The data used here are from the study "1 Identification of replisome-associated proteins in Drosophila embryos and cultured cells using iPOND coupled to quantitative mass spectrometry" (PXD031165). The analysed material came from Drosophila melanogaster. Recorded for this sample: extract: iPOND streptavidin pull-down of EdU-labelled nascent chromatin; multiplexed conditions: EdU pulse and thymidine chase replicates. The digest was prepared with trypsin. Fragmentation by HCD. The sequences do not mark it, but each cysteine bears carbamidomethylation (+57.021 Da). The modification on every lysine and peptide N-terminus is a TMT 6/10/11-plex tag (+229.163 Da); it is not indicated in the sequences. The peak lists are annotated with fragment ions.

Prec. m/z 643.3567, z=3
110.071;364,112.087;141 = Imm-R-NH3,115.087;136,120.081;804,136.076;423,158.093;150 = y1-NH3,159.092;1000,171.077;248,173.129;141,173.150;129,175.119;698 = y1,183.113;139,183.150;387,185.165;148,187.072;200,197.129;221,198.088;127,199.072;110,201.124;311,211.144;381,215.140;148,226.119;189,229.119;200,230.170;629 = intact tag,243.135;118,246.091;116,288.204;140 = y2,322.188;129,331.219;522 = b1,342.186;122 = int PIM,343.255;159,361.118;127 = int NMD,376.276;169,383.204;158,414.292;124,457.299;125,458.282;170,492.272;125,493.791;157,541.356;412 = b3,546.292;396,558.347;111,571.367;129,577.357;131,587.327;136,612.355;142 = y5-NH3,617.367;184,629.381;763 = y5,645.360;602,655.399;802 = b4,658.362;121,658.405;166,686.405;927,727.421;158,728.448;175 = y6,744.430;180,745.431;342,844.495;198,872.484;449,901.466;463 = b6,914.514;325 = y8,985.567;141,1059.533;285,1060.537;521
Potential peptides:
- TPINMDLGEVPIMLR - confident
Modified residues: only the fixed ones; Monoisotopic mass: 1927.0474 Da; Cleavages seen: 9 of 14; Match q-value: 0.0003; Protein match: DNA-directed RNA polymerase I subunit RPA2 (Polr1B, P20028); Precursor neutral mass: 1927.048 Da